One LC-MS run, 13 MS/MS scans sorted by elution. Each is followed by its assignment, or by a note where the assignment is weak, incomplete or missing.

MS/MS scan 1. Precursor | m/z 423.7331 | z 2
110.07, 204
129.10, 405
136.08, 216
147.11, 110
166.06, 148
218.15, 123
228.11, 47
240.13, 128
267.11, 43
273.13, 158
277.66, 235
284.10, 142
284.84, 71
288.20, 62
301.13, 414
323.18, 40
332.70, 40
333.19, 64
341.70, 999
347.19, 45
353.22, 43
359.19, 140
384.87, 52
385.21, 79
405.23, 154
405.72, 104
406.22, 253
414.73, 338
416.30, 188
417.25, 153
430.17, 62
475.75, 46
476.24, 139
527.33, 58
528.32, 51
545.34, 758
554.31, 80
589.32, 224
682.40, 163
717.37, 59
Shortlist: {"EKIEEAK": "fairly high"}
Modifications: none | Explained intensity: 23% | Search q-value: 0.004 | Source protein: Type II toxin-antitoxin system HicA family toxin (Amuc_1362, B2UKR3)
Ions assigned:
- 129.10: y1-H2O
- 414.73: precursor-H2O^2
- 589.32: y5
- 476.24: y4
- 240.13: b2-H2O
- 218.15: y2
- 147.11: y1
- 347.19: y3
- 353.22: b3-H2O

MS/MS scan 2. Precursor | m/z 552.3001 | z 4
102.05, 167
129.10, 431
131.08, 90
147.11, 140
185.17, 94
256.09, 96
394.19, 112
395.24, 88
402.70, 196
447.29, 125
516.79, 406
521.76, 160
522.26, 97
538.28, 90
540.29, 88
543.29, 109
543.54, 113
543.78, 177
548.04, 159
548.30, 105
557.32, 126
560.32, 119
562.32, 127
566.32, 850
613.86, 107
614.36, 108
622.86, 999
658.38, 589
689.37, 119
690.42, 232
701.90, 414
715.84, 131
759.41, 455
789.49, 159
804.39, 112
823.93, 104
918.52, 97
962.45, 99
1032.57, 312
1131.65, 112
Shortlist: unknown

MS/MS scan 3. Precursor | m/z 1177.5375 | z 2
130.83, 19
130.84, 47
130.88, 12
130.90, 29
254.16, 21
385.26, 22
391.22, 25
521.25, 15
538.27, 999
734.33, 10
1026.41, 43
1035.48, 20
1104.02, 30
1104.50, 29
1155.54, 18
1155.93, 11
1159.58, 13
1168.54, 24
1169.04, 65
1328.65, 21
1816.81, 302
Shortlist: not identified

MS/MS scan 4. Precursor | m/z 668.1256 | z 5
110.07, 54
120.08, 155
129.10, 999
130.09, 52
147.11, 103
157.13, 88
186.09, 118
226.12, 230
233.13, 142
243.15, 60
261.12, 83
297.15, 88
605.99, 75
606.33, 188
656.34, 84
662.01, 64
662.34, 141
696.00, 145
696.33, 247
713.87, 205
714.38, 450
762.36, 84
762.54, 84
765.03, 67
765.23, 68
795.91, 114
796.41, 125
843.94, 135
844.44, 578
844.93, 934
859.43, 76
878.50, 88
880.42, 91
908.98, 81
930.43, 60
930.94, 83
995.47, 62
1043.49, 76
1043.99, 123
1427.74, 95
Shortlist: no confident match

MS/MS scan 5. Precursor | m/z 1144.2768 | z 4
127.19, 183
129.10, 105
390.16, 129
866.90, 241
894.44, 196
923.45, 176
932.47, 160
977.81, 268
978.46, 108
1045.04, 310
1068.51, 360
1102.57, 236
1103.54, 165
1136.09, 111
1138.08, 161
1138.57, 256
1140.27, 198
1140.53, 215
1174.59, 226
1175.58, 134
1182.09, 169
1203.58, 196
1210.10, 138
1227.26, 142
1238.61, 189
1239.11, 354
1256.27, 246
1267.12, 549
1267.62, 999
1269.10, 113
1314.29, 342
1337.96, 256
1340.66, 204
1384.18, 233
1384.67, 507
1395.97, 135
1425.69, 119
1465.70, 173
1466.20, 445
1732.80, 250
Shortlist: no peptide assigned

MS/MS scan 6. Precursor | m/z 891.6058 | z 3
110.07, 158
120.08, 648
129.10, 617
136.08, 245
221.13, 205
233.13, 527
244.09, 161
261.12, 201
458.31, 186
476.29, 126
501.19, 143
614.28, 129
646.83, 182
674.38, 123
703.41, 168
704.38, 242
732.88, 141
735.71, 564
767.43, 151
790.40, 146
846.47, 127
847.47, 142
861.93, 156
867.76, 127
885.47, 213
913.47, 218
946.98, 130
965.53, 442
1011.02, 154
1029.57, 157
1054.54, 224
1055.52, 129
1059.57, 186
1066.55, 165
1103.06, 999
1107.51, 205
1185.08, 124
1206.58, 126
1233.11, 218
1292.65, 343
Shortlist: no confident match

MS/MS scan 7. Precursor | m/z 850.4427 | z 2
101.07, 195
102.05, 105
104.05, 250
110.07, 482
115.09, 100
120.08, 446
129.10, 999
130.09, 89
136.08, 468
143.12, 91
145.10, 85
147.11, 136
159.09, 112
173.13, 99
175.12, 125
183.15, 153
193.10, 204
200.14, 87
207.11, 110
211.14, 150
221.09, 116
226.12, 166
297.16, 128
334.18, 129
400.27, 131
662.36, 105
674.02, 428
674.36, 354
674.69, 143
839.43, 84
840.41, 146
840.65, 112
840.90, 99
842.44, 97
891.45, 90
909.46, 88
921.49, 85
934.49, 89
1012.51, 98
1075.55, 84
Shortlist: none found

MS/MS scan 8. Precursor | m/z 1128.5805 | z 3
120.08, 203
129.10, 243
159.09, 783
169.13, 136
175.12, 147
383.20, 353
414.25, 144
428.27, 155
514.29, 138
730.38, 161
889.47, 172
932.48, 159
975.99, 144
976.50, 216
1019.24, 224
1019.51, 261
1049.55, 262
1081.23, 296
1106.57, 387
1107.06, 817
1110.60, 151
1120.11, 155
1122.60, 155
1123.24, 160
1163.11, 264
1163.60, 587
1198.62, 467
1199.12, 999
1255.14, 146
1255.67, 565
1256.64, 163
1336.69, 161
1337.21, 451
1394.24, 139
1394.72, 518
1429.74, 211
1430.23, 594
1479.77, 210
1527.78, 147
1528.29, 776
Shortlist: no reliable match

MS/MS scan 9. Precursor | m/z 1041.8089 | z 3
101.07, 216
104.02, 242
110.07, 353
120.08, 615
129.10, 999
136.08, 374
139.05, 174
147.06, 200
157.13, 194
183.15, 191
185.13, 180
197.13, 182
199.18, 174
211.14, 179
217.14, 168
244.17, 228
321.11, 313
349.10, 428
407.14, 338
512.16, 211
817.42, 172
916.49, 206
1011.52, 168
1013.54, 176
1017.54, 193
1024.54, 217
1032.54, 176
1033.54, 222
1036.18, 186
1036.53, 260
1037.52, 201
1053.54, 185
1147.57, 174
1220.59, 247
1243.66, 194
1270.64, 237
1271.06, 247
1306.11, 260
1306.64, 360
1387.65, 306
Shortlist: unknown

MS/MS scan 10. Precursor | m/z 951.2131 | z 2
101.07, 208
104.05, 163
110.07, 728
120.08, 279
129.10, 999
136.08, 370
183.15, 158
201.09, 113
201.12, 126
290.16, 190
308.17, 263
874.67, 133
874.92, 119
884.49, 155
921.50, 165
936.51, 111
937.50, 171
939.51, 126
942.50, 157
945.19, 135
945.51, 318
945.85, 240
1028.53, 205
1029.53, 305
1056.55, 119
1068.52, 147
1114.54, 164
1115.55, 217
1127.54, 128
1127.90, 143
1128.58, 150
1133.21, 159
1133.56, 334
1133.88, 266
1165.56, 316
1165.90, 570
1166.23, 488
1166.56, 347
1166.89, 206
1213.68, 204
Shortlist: unknown

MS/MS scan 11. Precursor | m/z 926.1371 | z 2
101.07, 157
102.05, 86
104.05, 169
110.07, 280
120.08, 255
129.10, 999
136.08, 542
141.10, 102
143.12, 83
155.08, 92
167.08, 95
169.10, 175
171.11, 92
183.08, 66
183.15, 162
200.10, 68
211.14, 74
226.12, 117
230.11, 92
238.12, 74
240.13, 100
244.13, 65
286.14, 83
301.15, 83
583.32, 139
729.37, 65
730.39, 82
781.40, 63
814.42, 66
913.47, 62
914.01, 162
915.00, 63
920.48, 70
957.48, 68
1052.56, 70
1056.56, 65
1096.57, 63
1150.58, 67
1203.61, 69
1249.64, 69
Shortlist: unknown

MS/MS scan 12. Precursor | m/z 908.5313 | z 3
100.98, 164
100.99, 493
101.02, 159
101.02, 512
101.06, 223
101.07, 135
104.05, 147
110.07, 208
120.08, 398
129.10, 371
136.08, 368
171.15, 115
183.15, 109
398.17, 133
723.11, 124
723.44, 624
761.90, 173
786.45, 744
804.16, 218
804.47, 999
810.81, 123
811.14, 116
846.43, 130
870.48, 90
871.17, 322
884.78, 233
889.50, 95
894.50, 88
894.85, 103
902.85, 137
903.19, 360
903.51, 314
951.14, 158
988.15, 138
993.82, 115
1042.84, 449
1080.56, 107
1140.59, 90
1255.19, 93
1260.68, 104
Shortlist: unassigned

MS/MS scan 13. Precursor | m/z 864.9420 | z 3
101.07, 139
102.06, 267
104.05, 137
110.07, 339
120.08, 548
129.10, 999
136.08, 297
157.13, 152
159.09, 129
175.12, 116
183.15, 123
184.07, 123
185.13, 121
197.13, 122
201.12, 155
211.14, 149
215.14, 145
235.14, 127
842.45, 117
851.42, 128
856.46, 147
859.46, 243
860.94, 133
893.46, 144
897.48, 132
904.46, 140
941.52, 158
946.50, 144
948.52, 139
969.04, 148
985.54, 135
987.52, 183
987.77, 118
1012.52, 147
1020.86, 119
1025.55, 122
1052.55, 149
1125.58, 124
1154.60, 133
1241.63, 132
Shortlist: unidentified

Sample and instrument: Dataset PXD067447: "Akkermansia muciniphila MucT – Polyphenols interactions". The biological material was derived from Akkermansia muciniphila ATCC BAA-835. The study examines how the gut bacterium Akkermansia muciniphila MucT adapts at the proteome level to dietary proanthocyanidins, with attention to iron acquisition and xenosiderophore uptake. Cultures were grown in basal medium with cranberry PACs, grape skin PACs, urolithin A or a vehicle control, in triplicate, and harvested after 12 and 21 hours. Experimental condition: strain: MucT (ATCC BAA-835); material: cells; medium: basal medium; treatment: vehicle control; time: 21 h. The digesting enzyme was trypsin. The peptide ions were fragmented by HCD; the mass spectrometer was Orbitrap Exploris 480.